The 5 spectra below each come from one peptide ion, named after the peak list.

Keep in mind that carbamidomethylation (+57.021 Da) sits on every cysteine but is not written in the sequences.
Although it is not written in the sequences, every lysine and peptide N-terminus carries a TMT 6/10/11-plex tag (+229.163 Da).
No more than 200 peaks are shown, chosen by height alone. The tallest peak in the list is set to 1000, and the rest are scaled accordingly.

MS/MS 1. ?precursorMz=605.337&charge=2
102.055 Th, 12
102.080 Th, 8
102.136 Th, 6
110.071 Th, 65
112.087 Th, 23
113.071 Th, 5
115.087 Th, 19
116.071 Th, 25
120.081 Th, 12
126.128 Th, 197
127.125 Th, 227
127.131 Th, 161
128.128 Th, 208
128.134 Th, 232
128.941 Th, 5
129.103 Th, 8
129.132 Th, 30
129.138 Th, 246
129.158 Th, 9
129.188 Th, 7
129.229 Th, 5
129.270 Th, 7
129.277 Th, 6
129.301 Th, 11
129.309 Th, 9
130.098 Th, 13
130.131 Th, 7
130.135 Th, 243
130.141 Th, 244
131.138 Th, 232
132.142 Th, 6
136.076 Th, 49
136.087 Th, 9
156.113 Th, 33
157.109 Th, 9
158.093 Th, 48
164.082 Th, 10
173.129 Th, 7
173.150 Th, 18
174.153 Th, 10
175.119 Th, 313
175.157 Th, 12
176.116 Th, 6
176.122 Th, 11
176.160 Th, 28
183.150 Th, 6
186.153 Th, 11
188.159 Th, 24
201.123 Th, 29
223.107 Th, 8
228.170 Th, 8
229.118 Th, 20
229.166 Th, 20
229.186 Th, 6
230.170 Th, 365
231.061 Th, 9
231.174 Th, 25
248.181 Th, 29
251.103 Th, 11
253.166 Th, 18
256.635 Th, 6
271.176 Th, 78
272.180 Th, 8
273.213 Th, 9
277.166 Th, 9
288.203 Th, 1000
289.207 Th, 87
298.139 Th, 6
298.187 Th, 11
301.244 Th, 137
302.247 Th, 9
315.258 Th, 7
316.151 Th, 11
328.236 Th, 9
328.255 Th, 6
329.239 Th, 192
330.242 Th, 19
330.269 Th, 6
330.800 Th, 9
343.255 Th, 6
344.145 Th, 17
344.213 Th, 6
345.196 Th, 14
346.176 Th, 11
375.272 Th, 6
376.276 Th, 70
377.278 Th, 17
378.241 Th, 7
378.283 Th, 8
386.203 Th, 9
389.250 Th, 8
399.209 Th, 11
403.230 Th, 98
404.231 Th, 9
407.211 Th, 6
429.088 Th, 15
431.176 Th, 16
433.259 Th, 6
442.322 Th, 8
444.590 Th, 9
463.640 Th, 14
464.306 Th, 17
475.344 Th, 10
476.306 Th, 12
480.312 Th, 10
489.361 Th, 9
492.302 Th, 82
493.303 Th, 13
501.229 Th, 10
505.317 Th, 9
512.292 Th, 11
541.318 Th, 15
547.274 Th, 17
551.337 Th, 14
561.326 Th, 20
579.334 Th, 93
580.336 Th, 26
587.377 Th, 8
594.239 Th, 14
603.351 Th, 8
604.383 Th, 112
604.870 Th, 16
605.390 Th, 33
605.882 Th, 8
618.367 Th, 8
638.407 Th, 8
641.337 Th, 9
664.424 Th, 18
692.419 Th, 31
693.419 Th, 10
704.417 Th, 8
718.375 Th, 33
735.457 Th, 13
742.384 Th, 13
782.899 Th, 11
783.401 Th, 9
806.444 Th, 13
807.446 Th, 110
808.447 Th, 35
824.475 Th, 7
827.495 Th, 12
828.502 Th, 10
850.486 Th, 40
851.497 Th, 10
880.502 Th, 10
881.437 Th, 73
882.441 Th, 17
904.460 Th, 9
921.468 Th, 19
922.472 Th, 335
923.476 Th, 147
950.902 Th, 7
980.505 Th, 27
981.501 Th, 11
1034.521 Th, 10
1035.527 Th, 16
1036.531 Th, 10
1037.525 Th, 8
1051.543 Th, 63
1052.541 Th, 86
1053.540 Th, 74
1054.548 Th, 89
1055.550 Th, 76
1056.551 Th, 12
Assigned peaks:
  175.119 y1 +R
  288.203 y2 +I
  403.230 y3 +D
  718.375 y6 +SLD
  881.437 y7 +Y
  329.239 b1 +V
  492.302 b2 +Y
  579.334 b3 +S
  692.419 b4 +L
  807.446 b5 +D
  922.472 b6 +D
  157.109 y1-18
  158.093 y1-17
  271.176 y2-17
  386.203 y3-17
  501.229 y4-17
  561.326 b3-18
  904.460 b6-18
  301.244 a1
  464.306 a2
  551.337 a3
  664.424 a4
  173.129 int(SL-28)
  201.123 int(SL)
  223.107 int(YS-28)
  229.118 int(LD)
  231.061 int(DD)
  251.103 int(YS)
  298.139 int(SLD-18)
  316.151 int(SLD)
  344.145 int(LDD)
  431.176 int(SLDD)
  112.087 imm. R-17
  136.076 imm. Y
  230.170 tag ion
  126.128 tag reporter
  127.125 tag reporter
  127.131 tag reporter
  128.128 tag reporter
  128.134 tag reporter
  129.132 tag reporter
  129.138 tag reporter
  130.131 tag reporter
  130.135 tag reporter
  130.141 tag reporter
  131.138 tag reporter
  132.142 tag reporter isotope
  176.122 y1 isotope
  231.174 tag ion isotope
  272.180 y2-17 isotope
  289.207 y2 isotope
  302.247 a1 isotope
  330.242 b1 isotope
  404.231 y3 isotope
  493.303 b2 isotope
  580.336 b3 isotope
  693.419 b4 isotope
  808.447 b5 isotope
  882.441 y7 isotope
  923.476 b6 isotope
Top hit: VYSLDDIR
Estimated confidence: very high
Other contenders: n/a

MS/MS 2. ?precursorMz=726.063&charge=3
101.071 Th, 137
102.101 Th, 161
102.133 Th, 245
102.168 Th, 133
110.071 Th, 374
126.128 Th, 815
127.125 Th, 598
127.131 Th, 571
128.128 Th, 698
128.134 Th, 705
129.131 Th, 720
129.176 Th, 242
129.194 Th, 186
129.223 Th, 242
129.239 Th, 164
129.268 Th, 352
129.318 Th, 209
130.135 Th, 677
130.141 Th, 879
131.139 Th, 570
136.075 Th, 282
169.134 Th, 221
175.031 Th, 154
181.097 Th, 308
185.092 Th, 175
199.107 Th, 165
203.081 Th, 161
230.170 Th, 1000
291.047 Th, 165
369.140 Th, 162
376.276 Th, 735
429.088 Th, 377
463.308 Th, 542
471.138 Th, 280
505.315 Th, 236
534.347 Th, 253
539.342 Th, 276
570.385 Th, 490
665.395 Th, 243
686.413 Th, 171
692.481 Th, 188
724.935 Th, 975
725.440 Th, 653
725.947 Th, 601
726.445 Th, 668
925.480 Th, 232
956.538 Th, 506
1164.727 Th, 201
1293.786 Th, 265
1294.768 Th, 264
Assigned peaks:
  376.276 y1 +K
  463.308 y2 +S
  534.347 y3 +A
  665.395 y4 +M
  925.480 y6 +ME
  570.385 b3 +NLL
  956.538 b7
  230.170 tag ion
  126.128 tag reporter
  127.125 tag reporter
  127.131 tag reporter
  128.128 tag reporter
  128.134 tag reporter
  129.131 tag reporter
  130.135 tag reporter
  130.141 tag reporter
  131.139 tag reporter
Top hit: NLLPSSDPVVMEMASK
Estimated confidence: high
Other contenders: n/a

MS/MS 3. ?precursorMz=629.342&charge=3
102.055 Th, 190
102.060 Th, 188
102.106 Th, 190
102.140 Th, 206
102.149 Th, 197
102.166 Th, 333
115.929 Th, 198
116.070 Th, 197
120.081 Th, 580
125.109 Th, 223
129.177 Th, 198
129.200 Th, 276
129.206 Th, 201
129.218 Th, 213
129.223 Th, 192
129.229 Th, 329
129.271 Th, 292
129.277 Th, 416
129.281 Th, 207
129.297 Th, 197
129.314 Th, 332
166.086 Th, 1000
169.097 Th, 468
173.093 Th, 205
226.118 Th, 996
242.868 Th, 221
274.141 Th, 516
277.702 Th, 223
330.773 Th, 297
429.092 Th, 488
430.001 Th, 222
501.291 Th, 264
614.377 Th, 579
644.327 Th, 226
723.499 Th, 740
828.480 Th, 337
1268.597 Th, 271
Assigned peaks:
  274.141 y3 +PAS
  501.291 b3 +DGV
  614.377 b4 +L
  828.480 b6 +VD
  102.055 imm. E
  120.081 imm. F
Top hit: DGVLVDEFGLPQIPAS
Estimated confidence: high
Other contenders: n/a

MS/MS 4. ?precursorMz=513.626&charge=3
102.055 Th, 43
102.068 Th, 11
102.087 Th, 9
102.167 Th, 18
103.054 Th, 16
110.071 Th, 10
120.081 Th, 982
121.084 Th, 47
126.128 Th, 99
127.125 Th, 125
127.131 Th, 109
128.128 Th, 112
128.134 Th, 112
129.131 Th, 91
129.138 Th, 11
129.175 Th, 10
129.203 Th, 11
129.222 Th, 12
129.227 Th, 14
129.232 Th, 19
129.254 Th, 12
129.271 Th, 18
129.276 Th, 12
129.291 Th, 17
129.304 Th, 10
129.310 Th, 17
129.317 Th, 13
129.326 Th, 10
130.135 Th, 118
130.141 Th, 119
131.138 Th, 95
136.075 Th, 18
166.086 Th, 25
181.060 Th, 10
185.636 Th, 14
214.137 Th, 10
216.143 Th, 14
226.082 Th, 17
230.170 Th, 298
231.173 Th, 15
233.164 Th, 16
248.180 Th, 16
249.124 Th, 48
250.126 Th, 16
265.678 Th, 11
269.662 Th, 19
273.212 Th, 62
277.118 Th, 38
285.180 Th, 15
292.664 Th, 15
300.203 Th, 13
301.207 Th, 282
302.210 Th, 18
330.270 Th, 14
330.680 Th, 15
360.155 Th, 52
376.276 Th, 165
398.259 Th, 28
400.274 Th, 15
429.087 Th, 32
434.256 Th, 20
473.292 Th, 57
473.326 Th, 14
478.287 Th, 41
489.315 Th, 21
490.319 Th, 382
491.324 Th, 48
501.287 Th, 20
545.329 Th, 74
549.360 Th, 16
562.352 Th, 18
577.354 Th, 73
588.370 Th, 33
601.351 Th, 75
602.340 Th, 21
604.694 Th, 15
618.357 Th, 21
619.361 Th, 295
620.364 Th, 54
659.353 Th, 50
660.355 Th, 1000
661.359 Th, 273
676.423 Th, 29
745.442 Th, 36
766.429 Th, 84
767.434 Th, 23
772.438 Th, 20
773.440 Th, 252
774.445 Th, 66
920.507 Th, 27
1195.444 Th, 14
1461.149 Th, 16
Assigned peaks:
  376.276 y1 +K
  490.319 y2 +N
  619.361 y3 +E
  766.429 y4 +F
  301.207 b1 +A
  398.259 b2 +P
  545.329 b3 +F
  660.355 b4 +D
  773.440 b5 +L
  920.507 b6 +F
  473.292 y2-17
  601.351 y3-18
  602.340 y3-17
  273.212 a1
  745.442 a5
  249.124 int(FE-28)
  277.118 int(FE)
  360.155 int(PFD)
  102.055 imm. E
  120.081 imm. F
  230.170 tag ion
  126.128 tag reporter
  127.125 tag reporter
  127.131 tag reporter
  128.128 tag reporter
  128.134 tag reporter
  129.131 tag reporter
  129.138 tag reporter
  130.135 tag reporter
  130.141 tag reporter
  131.138 tag reporter
  121.084 imm. F isotope
  231.173 tag ion isotope
  250.126 int(FE-28) isotope
  302.210 b1 isotope
  491.324 y2 isotope
  620.364 y3 isotope
  661.359 b4 isotope
  767.434 y4 isotope
  774.445 b5 isotope
Top hit: APFDLFENK
Estimated confidence: very high
Other contenders: n/a

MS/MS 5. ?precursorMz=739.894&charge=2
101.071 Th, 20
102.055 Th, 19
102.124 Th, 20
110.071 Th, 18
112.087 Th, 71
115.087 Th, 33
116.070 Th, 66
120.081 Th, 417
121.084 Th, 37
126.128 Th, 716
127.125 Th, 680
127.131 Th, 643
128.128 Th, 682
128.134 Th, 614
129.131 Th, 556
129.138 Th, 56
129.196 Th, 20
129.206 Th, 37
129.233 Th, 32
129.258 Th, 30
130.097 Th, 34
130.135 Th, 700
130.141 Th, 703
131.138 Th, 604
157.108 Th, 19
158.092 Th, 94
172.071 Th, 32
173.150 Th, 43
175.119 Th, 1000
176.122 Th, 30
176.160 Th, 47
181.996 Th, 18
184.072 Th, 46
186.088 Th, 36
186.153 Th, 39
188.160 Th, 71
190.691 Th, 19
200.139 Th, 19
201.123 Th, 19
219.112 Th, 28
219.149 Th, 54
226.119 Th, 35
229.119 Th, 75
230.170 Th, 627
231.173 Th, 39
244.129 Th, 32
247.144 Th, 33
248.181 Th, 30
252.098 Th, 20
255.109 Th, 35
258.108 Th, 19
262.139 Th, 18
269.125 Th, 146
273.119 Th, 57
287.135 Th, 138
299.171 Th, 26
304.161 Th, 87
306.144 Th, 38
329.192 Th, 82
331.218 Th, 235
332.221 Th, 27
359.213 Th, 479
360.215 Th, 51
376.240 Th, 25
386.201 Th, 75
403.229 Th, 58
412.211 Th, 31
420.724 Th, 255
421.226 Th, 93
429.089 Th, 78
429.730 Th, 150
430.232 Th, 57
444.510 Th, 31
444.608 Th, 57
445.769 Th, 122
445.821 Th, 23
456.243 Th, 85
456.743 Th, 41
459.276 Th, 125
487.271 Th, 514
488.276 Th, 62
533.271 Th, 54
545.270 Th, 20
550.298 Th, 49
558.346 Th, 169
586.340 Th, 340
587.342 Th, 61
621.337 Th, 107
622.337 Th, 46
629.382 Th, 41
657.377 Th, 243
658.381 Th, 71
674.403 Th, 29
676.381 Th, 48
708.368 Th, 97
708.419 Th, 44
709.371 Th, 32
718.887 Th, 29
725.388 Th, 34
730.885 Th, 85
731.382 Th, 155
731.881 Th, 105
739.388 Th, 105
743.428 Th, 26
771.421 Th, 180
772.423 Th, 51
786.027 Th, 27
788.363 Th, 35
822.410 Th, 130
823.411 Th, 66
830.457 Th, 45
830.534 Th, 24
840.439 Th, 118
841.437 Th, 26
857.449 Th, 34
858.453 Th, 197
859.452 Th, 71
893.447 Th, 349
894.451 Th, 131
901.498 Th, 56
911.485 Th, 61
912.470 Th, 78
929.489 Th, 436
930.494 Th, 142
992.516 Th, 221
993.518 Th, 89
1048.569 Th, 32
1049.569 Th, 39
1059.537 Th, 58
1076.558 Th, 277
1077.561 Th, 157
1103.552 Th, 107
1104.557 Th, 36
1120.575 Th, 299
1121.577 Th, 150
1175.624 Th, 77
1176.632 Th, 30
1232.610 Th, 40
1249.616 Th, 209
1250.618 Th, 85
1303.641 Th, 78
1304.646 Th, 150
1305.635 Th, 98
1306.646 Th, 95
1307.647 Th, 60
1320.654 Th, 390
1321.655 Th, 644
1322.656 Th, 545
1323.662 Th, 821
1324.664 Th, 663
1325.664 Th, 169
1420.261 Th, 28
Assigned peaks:
  175.119 y1 +R
  304.161 y2 +E
  403.229 y3 +V
  550.298 y4 +F
  621.337 y5 +A
  708.368 y6 +S
  822.410 y7 +N
  893.447 y8 +A
  992.516 y9 +V
  1120.575 y10 +Q
  359.213 b1 +E
  487.271 b2 +Q
  586.340 b3 +V
  657.377 b4 +A
  771.421 b5 +N
  858.453 b6 +S
  929.489 b7 +A
  1076.558 b8 +F
  1175.624 b9 +V
  157.108 y1-18
  158.092 y1-17
  287.135 y2-17
  386.201 y3-17
  533.271 y4-17
  1103.552 y10-17
  840.439 b6-18
  911.485 b7-18
  912.470 b7-17
  1059.537 b8-17
  331.218 a1
  459.276 a2
  558.346 a3
  629.382 a4
  743.428 a5
  830.457 a6
  901.498 a7
  1048.569 a8
  730.885 p-18^2
  731.382 p-17^2
  186.088 int(AN)
  201.123 int(VE-28)
  219.112 int(AF)
  219.149 int(FV-28)
  229.119 int(VE)
  247.144 int(FV)
  255.109 int(ANS-18)
  273.119 int(ANS)
  299.171 int(QVA)
  306.144 int(SAF)
  101.071 imm. Q
  102.055 imm. E
  112.087 imm. R-17
  120.081 imm. F
  230.170 tag ion
  126.128 tag reporter
  127.125 tag reporter
  127.131 tag reporter
  128.128 tag reporter
  128.134 tag reporter
  129.131 tag reporter
  129.138 tag reporter
  130.135 tag reporter
  130.141 tag reporter
  131.138 tag reporter
  121.084 imm. F isotope
  176.122 y1 isotope
  231.173 tag ion isotope
  332.221 a1 isotope
  360.215 b1 isotope
  488.276 b2 isotope
  587.342 b3 isotope
  622.337 y5 isotope
  658.381 b4 isotope
  709.371 y6 isotope
  731.881 p-17^2 isotope
  772.423 b5 isotope
  823.411 y7 isotope
  841.437 b6-18 isotope
  859.452 b6 isotope
  894.451 y8 isotope
  930.494 b7 isotope
  993.518 y9 isotope
  1049.569 a8 isotope
  1077.561 b8 isotope
  1104.557 y10-17 isotope
  1121.577 y10 isotope
  1176.632 b9 isotope
Top hit: EQVANSAFVER
Estimated confidence: very high
Other contenders: n/a

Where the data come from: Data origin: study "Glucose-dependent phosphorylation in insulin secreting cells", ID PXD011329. Taxonomy: Rattus norvegicus. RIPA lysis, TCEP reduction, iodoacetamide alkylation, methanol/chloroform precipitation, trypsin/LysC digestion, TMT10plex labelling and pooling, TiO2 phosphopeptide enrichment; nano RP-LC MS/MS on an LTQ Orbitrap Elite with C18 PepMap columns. Enzyme: trypsin. The peptides were measured on LTQ Orbitrap Elite.